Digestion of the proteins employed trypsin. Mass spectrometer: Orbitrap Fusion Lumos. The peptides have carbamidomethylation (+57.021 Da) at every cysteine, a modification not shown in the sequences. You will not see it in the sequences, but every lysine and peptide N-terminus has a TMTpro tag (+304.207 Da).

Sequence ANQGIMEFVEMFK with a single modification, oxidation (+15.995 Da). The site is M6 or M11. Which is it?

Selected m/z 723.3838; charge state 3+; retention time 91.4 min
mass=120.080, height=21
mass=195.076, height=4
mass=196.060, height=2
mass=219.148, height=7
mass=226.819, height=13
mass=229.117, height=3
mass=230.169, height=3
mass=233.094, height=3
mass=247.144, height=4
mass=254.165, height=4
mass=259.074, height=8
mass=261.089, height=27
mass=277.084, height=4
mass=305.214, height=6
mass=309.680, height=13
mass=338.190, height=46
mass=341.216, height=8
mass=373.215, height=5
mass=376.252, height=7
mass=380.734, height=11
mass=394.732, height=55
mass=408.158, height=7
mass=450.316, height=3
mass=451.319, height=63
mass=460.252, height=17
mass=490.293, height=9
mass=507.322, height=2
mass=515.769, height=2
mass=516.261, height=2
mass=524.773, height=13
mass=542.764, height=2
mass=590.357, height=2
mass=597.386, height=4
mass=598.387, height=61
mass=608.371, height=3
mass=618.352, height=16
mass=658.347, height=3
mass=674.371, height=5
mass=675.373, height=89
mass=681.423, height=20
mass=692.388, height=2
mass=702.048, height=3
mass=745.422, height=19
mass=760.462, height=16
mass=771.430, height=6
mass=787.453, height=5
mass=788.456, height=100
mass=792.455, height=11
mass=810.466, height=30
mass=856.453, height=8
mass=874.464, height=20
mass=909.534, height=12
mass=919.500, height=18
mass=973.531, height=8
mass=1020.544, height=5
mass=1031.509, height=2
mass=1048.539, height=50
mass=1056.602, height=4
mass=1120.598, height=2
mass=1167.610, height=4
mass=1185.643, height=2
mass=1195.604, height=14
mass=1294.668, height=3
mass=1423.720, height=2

The ions y3 at 745.422, y4 at 874.464 and b7 at 1048.539 fit M11 and not M6. The site is M11, that is, ANQGIMEFVEM[Oxidation]FK.

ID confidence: almost certain
Assignments: 788.456 b5; 675.373 b4; 451.319 y1; 598.387 y2; 1048.539 b7; 810.466 y4-CH4SO; 261.089 int. ME; 120.080 immonium F; 681.423 y3-CH4SO; 874.464 y4; 745.422 y3; 919.500 b6; 618.352 b3; 760.462 a5; 1195.604 b8; 909.534 y5-CH4SO; 490.293 b2; 341.216 y3-CH4SO²⁺; 259.074 int. EM[Oxidation]-H2O; 856.453 y4-H2O; 973.531 y5; 376.252 b1; 219.148 int. FV-CO; 408.158 int. MEF; 771.430 b5-NH3; 305.214 intact tag; 373.215 y3²⁺; 1020.544 a7; 1056.602 y6-CH4SO; 277.084 int. EM[Oxidation]; 247.144 int. FV; 1167.610 a8; 233.094 int. ME-CO; 1294.668 b9; 229.117 int. VE; 658.347 b4-NH3; 702.048 precursor-CH4SO³⁺; 1120.598 y6; 1031.509 b7-NH3; 1185.643 y7-CH4SO; 590.357 a3; 1423.720 b10